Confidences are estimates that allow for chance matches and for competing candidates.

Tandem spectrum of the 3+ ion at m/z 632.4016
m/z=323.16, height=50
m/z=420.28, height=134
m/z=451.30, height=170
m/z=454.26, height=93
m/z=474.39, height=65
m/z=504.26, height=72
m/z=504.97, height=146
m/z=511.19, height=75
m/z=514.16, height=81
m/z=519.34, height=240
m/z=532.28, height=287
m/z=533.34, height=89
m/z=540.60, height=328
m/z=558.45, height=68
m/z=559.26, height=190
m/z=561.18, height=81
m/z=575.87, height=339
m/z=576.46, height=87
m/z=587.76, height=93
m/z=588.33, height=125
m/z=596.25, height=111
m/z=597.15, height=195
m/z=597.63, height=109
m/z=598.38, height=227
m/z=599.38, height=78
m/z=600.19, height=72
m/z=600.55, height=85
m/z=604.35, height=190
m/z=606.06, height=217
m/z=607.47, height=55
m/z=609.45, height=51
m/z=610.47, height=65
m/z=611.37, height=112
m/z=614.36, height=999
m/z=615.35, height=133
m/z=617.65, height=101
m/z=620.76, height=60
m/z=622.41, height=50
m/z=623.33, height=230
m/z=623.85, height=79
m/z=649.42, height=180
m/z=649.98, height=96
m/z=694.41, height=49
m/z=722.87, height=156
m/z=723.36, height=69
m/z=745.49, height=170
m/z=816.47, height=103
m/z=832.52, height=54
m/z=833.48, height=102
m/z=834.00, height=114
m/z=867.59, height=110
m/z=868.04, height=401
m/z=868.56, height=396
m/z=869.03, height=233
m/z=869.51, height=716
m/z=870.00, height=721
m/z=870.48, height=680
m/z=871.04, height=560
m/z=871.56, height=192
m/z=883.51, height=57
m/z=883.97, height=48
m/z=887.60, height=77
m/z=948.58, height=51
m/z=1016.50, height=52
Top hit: [TMTpro]-GK[TMTpro]LTAAFFK[TMTpro]
Conf.: very high, 99%
Modified residues: a TMTpro tag on the N-terminus, a TMTpro tag on K2 and a TMTpro tag on K9 | Molecular formula: C72[13C]21H150N14[15N]6O20 | Share of listed intensity explained: 18% | Cleavages seen: 6 of 8 | Neutral mass: 1894.183 Da | Stretches of unproven order: G1-L3
Peak identities: 451.30 = y1+ | 454.26 = b3++ | 504.97 = b4++ | 540.60 = b5++ | 575.87 = b6++ | 598.38 = y2+ | 599.38 = y2+ 13C | 649.42 = b7++ | 722.87 = b8++ | 745.49 = y3+ | 816.47 = y4+ | 887.60 = y5+

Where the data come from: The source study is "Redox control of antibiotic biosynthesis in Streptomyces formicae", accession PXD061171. The sample under study is from Streptomyces formicae. Sample details: material: whole-cell biomass; medium: SFM agar; time: 5 days growth. Protease: trypsin. Peptides were fragmented with CID and the spectra were recorded on Orbitrap Eclipse. Fragment tolerance: 0.5 m/z.